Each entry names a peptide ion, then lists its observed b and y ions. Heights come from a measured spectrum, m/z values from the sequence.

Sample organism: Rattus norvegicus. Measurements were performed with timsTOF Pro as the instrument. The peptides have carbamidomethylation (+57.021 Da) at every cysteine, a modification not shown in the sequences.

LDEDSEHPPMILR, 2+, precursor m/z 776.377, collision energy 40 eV
229.118 721 b2
401.287 525 y3
473.188 247 b4
560.220 628 b5
629.380 546 y5
689.262 494 b6
726.433 999 y6
826.321 947 b7
863.492 216 y7
1377.635 690 b12

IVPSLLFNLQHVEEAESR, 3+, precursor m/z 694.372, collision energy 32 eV
213.160 761 b2
462.231 514 y4
591.273 818 y5
720.316 428 y6
729.852 685 y12(2+)
842.936 856 y14(2+)
886.452 980 y15(2+)
934.979 999 y16(2+)
956.443 466 y8
1197.586 171 y10

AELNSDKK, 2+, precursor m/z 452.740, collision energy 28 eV
201.087 745 b2
275.208 543 y2
314.171 657 b3
477.267 701 y4
591.310 692 y5
704.394 999 y6
833.436 394 y7

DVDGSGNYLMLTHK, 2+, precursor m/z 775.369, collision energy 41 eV
330.130 649 b3
385.219 492 y3
387.151 999 b4
474.183 380 b5
498.303 723 y4
629.344 470 y5
645.247 283 b7
742.428 581 y6
808.311 306 b8
905.491 313 y7
921.395 164 b9
1019.534 283 y8
1076.556 291 y9
1163.588 432 y10
1220.609 477 y11
1335.636 365 y12

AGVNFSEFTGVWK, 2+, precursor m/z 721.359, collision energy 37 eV
333.192 543 y2
342.177 287 b4
432.261 272 y3
489.246 595 b5
489.282 617 y4
590.330 154 y5
705.320 242 b7
737.398 661 y6
852.389 419 b8
866.441 661 y7
953.436 500 b9
953.473 999 y8
1100.541 360 y9
1214.584 551 y10

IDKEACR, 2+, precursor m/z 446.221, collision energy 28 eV
229.118 87 b2
335.150 116 y2
357.213 99 b3
406.187 292 y3
486.256 50 b4
535.229 813 y4
663.324 157 y5
778.351 999 y6

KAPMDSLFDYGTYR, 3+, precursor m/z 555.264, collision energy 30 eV
428.233 511 b4
439.230 666 y3
496.251 566 y4
543.260 455 b5
630.292 999 b6
659.315 466 y5
743.376 144 b7
774.342 699 y6
921.410 100 y7
1005.471 122 b9

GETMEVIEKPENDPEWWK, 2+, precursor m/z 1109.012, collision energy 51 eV
419.159 615 b4
519.271 999 y3
548.202 538 b5
647.271 704 b6
745.367 461 y5
760.355 640 b7
1103.479 346 y8
1200.532 346 y9
1328.627 256 y10

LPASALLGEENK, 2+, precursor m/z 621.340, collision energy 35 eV
211.144 200 b2
261.156 154 y2
282.181 184 b3
369.213 113 b4
390.198 281 y3
440.250 695 b5
519.241 82 y4
553.334 466 b6
576.262 991 y5
666.419 136 b7
689.346 999 y6
723.440 65 b8
802.430 599 y7
852.483 69 b9
873.468 598 y8
960.500 873 y9
981.525 51 b10
1031.537 876 y10
1095.568 68 b11
1128.589 203 y11

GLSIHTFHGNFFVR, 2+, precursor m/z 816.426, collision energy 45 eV
508.288 479 b5
568.324 531 y4
609.336 999 b6
739.389 468 y6
876.448 364 y7
1023.516 666 y8

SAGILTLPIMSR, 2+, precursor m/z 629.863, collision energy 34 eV
216.098 194 b3
329.182 378 b4
393.191 220 y3
506.276 243 y4
716.412 174 y6
817.460 999 y7
930.544 141 y8

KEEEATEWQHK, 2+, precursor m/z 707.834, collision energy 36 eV
387.187 724 b3
412.230 623 y3
516.230 458 b4
587.267 385 b5
598.310 770 y4
688.315 898 b6
727.352 412 y5
817.357 733 b7
828.400 412 y6
899.437 532 y7
1003.437 330 b8
1028.480 715 y8
1131.495 376 b9
1157.522 422 y9
1268.554 486 b10
1286.565 999 y10

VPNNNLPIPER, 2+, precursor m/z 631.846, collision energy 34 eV
401.214 404 y3
425.214 296 b4
514.298 154 y4
539.257 262 b5
611.351 999 y5
652.341 441 b6
724.435 208 y6
838.478 83 y7
862.478 183 b8
952.521 37 y8
1066.564 212 y9
1163.617 166 y10